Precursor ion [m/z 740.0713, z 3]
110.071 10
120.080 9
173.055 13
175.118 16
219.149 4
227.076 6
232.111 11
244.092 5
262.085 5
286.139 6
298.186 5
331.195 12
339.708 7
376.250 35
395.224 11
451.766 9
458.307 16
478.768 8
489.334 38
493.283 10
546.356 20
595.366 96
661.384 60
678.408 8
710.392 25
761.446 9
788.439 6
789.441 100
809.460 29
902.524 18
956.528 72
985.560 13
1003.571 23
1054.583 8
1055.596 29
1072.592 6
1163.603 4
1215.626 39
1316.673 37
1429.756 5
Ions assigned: y1 at 175.118, y4 at 458.307, y5 at 595.366, y5^2 at 298.186, y6 at 710.392, y7 at 809.460, y8 at 956.528, y8^2 at 478.768, y9 at 1055.596, y10 at 1215.626, y11 at 1316.673, y12 at 1429.756, b1 at 376.250, b2 at 489.334, b3 at 546.356, b4 at 661.384, b5 at 789.441, b6 at 902.524, b7 at 1003.571, b8 at 1163.603, b7-18 at 985.560, a5 at 761.446, int(GD) at 173.055, int(DQ) at 244.092, int(TC[Carbamidomethyl]) at 262.085, int(IGD) at 286.139, immonium H at 110.071, immonium F at 120.080
Candidate peptides: {"[TMTpro]-AIGDQLTC[Carbamidomethyl]VFVDHGLLR": 0.99}
PTMs: a TMTpro tag on the N-terminus and carbamidomethylation on C8
Elemental formula: C92[13C]7H161N25[15N]2O28S
Precursor mass error: +0.9 ppm
Residues whose order the peaks leave open: G14-L16

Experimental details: The proteins were cleaved with trypsin. MS used: Orbitrap Exploris 480. Fragment peaks have been charge-reduced to 1+ wherever their charge could be determined.